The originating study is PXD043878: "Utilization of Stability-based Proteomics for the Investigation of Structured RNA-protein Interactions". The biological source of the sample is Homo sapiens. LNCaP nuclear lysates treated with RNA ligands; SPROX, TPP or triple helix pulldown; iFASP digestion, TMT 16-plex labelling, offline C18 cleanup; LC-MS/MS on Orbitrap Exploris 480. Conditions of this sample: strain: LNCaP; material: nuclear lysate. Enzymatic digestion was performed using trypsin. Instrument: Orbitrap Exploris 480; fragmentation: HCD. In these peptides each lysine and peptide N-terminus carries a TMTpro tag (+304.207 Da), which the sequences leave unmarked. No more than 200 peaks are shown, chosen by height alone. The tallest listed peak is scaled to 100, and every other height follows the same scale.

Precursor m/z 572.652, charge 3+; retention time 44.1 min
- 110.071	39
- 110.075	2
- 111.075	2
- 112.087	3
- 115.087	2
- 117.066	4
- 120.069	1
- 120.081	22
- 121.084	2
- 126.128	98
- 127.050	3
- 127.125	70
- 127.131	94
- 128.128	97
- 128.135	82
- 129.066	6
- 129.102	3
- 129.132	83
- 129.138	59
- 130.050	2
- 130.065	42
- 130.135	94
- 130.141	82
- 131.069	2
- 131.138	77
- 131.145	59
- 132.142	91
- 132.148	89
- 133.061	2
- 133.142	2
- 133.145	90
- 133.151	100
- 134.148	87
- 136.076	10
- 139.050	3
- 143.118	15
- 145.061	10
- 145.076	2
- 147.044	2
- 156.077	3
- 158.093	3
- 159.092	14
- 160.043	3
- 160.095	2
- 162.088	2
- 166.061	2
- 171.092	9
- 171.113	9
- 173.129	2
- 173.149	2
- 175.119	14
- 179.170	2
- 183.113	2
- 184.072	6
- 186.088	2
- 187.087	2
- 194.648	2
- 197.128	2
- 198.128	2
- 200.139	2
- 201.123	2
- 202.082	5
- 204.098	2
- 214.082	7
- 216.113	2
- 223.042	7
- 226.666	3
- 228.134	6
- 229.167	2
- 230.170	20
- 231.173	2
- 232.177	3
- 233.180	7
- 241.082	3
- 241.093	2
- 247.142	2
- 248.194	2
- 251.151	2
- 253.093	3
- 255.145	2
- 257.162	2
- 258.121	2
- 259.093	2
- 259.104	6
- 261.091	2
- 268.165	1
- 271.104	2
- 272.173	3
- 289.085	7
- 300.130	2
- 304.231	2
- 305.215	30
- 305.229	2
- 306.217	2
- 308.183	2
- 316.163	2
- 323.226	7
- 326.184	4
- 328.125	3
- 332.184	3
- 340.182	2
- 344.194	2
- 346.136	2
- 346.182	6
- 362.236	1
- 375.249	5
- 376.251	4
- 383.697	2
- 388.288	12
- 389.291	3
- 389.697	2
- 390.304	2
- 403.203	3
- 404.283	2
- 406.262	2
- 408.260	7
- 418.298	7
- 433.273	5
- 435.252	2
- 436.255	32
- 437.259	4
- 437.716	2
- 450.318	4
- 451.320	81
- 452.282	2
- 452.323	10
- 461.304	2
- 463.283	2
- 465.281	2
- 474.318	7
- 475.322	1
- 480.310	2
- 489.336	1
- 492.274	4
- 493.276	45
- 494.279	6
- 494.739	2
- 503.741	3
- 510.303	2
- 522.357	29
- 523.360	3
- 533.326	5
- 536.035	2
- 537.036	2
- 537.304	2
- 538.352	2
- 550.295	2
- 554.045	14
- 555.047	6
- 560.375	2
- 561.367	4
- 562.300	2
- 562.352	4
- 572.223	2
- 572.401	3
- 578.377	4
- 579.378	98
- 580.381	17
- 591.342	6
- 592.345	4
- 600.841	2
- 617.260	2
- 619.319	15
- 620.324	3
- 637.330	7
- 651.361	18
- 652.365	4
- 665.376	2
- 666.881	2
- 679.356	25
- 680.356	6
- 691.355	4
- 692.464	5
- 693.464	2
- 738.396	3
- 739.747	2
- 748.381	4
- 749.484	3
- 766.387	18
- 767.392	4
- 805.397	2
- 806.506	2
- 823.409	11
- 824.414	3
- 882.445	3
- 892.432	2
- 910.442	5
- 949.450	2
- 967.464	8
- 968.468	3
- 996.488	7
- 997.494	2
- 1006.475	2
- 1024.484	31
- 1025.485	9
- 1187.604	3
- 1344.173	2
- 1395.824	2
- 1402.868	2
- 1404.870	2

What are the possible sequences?
MGWSGSGGLGAK
Confidence in the match: 99%

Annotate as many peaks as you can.
133.15 -> reporter, 579.38 -> y3, 126.13 -> reporter, 128.13 -> reporter, 127.13 -> reporter, 130.14 -> reporter, 132.14 -> reporter, 133.15 -> reporter, 132.15 -> reporter, 134.15 -> reporter, 129.13 -> reporter, 130.14 -> reporter, 128.14 -> reporter, 451.32 -> y1, 131.14 -> reporter, 127.13 -> reporter, 129.14 -> reporter, 131.15 -> reporter, 493.28 -> b2, 436.26 -> b1, 1024.48 -> b8, 305.22 -> tag ion, 522.36 -> y2, 679.36 -> b3, 651.36 -> a3, 766.39 -> b4, 580.38 -> y3 isotope, 143.12 -> internal GL-CO, 159.09 -> imm W, 823.41 -> b5, 145.06 -> internal SG, 452.32 -> y1 isotope, 1025.49 -> b8 isotope, 171.11 -> internal GL, 967.46 -> b7, 408.26 -> a1, 996.49 -> a8, 184.07 -> internal GSG-H2O, 259.10 -> internal GSGG, 680.36 -> b3 isotope, 228.13 -> internal GGL, 494.28 -> b2 isotope, 129.07 -> internal GA, 375.25 -> y5²⁺, 692.46 -> y4, 202.08 -> internal GSG, 910.44 -> b6, 652.37 -> a3 isotope, 562.35 -> y3-NH3, 117.07 -> internal SG-CO, 748.38 -> b4-H2O, 767.39 -> b4 isotope, 437.26 -> b1 isotope, 561.37 -> y3-H2O, 738.40 -> a4, 968.47 -> b7 isotope, 882.45 -> a6, 127.05 -> internal SG-H2O, 824.41 -> b5 isotope, 749.48 -> y5, 523.36 -> y2 isotope, 805.40 -> b5-H2O, 1006.48 -> b8-H2O, 806.51 -> y6, 306.22 -> tag ion isotope, 465.28 -> a2, 997.49 -> a8 isotope, 949.45 -> b7-H2O, 892.43 -> b6-H2O, 133.14 -> reporter, 693.46 -> y4 isotope, 160.10 -> imm W isotope